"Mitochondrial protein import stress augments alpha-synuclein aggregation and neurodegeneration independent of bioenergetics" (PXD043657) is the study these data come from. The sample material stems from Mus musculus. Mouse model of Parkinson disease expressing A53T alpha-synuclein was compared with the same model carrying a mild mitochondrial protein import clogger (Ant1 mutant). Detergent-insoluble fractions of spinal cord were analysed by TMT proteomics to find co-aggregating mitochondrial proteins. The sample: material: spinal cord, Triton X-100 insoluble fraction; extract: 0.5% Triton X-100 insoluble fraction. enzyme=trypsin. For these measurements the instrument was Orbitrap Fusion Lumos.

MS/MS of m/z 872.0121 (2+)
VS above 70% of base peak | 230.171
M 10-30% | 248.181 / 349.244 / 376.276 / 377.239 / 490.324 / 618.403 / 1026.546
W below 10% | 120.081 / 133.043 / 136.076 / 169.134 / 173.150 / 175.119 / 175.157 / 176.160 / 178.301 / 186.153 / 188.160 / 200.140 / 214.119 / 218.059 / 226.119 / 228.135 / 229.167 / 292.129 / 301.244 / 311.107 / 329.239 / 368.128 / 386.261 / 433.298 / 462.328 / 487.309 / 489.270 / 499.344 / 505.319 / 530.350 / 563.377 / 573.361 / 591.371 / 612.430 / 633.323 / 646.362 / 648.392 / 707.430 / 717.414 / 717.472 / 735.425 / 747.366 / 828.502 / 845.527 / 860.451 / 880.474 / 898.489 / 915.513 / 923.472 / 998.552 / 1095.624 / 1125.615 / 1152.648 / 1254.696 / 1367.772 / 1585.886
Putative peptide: (tmt)-FLTGSYQVLEK(tmt)
Confidence: very high, 99%
Not ruled out: nothing close
Modifications: a TMT 6/10/11-plex tag on the N-terminus and a TMT 6/10/11-plex tag on K11
Intensity explained: 72%
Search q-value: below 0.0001
Source protein: Arf-GAP with GTPase, ANK repeat and PH domain-containing protein 2 (Agap2, Q3UHD9)
Location: 420-430
Peak annotations: 120.08 = immonium F; 136.08 = immonium Y; 200.14 = int QV-CO; 228.14 = int QV; 230.17 = whole tag; 292.13 = int YQ; 349.24 = a1; 376.28 = y1; 377.24 = b1; 462.33 = a2; 487.31 = y2-H2O; 490.32 = b2; 505.32 = y2; 563.38 = a3; 573.36 = b3-H2O; 591.37 = b3; 618.40 = y3; 648.39 = b4; 707.43 = a5; 717.41 = b5-H2O; 717.47 = y4; 735.43 = b5; 828.50 = y5-NH3; 845.53 = y5; 880.47 = b6-H2O; 898.49 = b6; 998.55 = a7; 1026.55 = b7; 1095.62 = y7; 1125.62 = b8; 1152.65 = y8